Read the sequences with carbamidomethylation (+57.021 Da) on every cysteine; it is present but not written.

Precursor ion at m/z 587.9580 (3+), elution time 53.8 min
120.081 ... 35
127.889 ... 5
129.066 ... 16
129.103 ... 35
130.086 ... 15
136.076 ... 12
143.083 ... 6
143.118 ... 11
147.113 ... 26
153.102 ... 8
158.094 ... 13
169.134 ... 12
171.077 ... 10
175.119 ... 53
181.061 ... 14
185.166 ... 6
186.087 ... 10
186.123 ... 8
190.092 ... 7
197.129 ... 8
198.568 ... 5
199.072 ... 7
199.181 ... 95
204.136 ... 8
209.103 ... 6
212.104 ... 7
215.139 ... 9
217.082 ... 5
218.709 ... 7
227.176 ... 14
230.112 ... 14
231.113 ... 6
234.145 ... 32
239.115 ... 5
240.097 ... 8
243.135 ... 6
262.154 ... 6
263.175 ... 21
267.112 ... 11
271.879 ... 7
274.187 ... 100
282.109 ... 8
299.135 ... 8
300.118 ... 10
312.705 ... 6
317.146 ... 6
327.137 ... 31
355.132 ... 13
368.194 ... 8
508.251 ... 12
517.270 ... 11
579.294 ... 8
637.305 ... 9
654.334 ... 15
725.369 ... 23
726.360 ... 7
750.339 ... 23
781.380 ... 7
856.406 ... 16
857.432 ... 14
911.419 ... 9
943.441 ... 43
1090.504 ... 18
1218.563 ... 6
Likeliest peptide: LIESTQFSMAHQDVR (confidence 99%)
Modified residues: none
Chemical formula: C75H120N22O25S
Theoretical neutral mass: 1760.8516 Da
Precursor error: +0.3 ppm
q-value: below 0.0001
Precursor neutral mass: 1760.852 Da
Residues the ladder does not order: E3-T5, Q12-D13
Matched peaks: 120.081 -> imm(F); 158.094 -> y1-NH3; 175.119 -> y1; 199.072 -> ES-H2O internal; 199.181 -> a2; 209.103 -> AH internal; 212.104 -> TQ-H2O internal; 215.139 -> IE-CO internal; 217.082 -> ES internal; 227.176 -> b2; 230.112 -> TQ internal; 243.135 -> IE internal; 274.187 -> y2; 299.135 -> STQ-H2O internal; 317.146 -> STQ internal; 517.270 -> y4; 637.305 -> y5-NH3; 654.334 -> y5; 725.369 -> y6; 856.406 -> y7; 943.441 -> y8; 1090.504 -> y9; 1218.563 -> y10

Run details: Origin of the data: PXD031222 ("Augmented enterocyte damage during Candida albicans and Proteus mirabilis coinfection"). Organisms in this study: Candida albicans and Proteus mirabilis HI4320. Recorded for this sample: strain: HI4320; medium: KBM cell culture medium; treatment: none (unconditioned medium); time: 5 h. For digestion, trypsin was used. Analysis was carried out on Q Exactive HF.